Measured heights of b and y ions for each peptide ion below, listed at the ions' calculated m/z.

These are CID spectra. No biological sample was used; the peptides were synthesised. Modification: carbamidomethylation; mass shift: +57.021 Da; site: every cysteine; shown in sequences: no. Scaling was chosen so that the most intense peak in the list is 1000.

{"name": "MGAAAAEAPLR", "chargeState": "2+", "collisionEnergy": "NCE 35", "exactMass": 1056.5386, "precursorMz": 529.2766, "data": [[175.1190, 20, "y1"], [189.0692, 40, "b2"], [260.1064, 190, "b3"], [288.2030, 10, "y2"], [331.1435, 190, "b4"], [385.2558, 380, "y3"], [399.7271, 10, "y8^2"], [402.1806, 380, "b5"], [435.2456, 60, "y9^2"], [456.2929, 470, "y4"], [463.7563, 30, "y10^2"], [473.2177, 370, "b6"], [585.3355, 620, "y5"], [602.2603, 260, "b7"], [656.3726, 1000, "y6"], [673.2974, 240, "b8"], [727.4097, 590, "y7"], [770.3502, 10, "b9"], [798.4468, 190, "y8"], [869.4839, 50, "y9"], [883.4342, 40, "b10"], [926.5054, 80, "y10"]]}

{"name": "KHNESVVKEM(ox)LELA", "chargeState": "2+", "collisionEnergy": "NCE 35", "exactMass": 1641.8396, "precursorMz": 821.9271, "data": [[266.1612, 24, "b2"], [509.2467, 59, "b4"], [567.8074, 47, "y10^2"], [592.3011, 24, "y5"], [596.2787, 35, "b5"], [599.7979, 24, "b10^2"], [632.3287, 35, "y11^2"], [656.3399, 165, "b11^2"], [689.3502, 153, "y12^2"], [695.3471, 141, "b6"], [721.3437, 435, "y6"], [757.8796, 812, "y13^2"], [777.4033, 1000, "b13^2"], [794.4155, 341, "b7"], [849.4387, 129, "y7"], [922.5105, 94, "b8"], [948.5070, 94, "y8"], [1047.5754, 24, "y9"], [1051.5531, 47, "b9"], [1134.6075, 106, "y10"], [1198.5885, 24, "b10"], [1263.6500, 47, "y11"], [1311.6726, 12, "b11"], [1377.6930, 118, "y12"]]}

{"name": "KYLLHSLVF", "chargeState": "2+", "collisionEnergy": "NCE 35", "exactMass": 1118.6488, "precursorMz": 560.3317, "data": [[166.0863, 20, "y1"], [265.1547, 60, "y2"], [371.7159, 20, "b6^2"], [378.2387, 10, "y3"], [405.2496, 40, "b3"], [414.7525, 50, "y7^2"], [428.2580, 160, "b7^2"], [465.2708, 10, "y4"], [477.7922, 1000, "b8^2"], [518.3337, 50, "b4"], [602.3297, 50, "y5"], [655.3926, 80, "b5"], [715.4138, 20, "y6"], [742.4246, 20, "b6"], [828.4978, 20, "y7"], [855.5087, 120, "b7"], [954.5771, 70, "b8"], [991.5612, 40, "y8"]]}

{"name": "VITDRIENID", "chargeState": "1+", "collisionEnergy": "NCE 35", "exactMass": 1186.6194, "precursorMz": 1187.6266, "data": [[429.2344, 10, "b4"], [585.3355, 140, "b5"], [603.2985, 20, "y5"], [698.4196, 80, "b6"], [759.3995, 860, "y6"], [827.4622, 550, "b7"], [874.4265, 40, "y7"], [941.5051, 470, "b8"], [975.4742, 40, "y8"], [1054.5891, 1000, "b9"], [1088.5582, 10, "y9"]]}

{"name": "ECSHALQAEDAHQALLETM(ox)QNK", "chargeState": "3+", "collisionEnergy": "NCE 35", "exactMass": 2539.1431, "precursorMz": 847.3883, "data": [[261.1557, 15, "y2"], [290.0805, 15, "b2"], [377.1125, 30, "b3"], [383.6736, 45, "y6^2"], [389.2143, 30, "y3"], [440.2157, 30, "y7^2"], [513.7191, 30, "b9^2"], [514.1714, 45, "b4"], [536.2497, 75, "y4"], [571.2325, 30, "b10^2"], [585.2086, 104, "b5"], [596.3055, 30, "y10^2"], [637.2974, 313, "y5"], [664.8350, 149, "y11^2"], [675.2806, 388, "b12^2"], [698.2927, 75, "b6"], [700.3536, 672, "y12^2"], [739.3099, 358, "b13^2"], [757.8670, 194, "y13^2"], [766.3400, 1000, "y6"], [774.8284, 313, "b14^2"], [822.3883, 627, "y14^2"], [826.3512, 776, "b7"], [831.3705, 358, "b15^2"], [857.9069, 164, "y15^2"], [879.4241, 806, "y7"], [887.9125, 373, "b16^2"], [897.3883, 60, "b8"], [921.9362, 343, "y16^2"], [952.4338, 284, "b17^2"], [978.4782, 343, "y17^2"], [992.5081, 388, "y8"], [1002.9576, 60, "b18^2"], [1013.9968, 299, "y18^2"], [1026.4309, 75, "b9"], [1063.5452, 492, "y9"], [1076.4753, 60, "b19^2"], [1082.5262, 209, "y19^2"], [1126.0422, 269, "y20^2"], [1140.5046, 90, "b20^2"], [1141.4579, 239, "b10"], [1191.6038, 254, "y10"], [1197.5261, 134, "b21^2"], [1212.4950, 90, "b11"], [1328.6627, 15, "y11"], [1349.5538, 30, "b12"]]}

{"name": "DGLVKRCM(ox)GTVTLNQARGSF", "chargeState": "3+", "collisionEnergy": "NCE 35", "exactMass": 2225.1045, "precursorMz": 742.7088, "data": [[286.1397, 182, "b3"], [385.2082, 68, "b4"], [415.2211, 91, "b7^2"], [466.2408, 136, "y4"], [488.7388, 23, "b8^2"], [497.2592, 23, "y9^2"], [513.3031, 45, "b5"], [517.2495, 23, "b9^2"], [537.2780, 318, "y5"], [546.7935, 45, "y10^2"], [567.7734, 68, "b10^2"], [597.3173, 23, "y11^2"], [617.3076, 205, "b11^2"], [665.3365, 318, "y6"], [667.8314, 182, "b12^2"], [669.4042, 114, "b6"], [699.3457, 250, "y13^2"], [724.3734, 114, "b13^2"], [779.3795, 1000, "y7"], [781.3949, 227, "b14^2"], [829.4349, 45, "b7"], [845.4242, 114, "b15^2"], [857.4116, 295, "y15^2"], [880.9427, 68, "b16^2"], [892.4636, 523, "y8"], [921.4591, 568, "y16^2"], [958.9933, 45, "b17^2"], [970.9933, 318, "y17^2"], [976.4703, 91, "b8"], [987.5040, 23, "b18^2"], [993.5112, 864, "y9"], [1031.0200, 68, "b19^2"], [1092.5796, 227, "y10"], [1193.6273, 23, "y11"], [1233.6078, 45, "b11"], [1250.6488, 45, "y12"]]}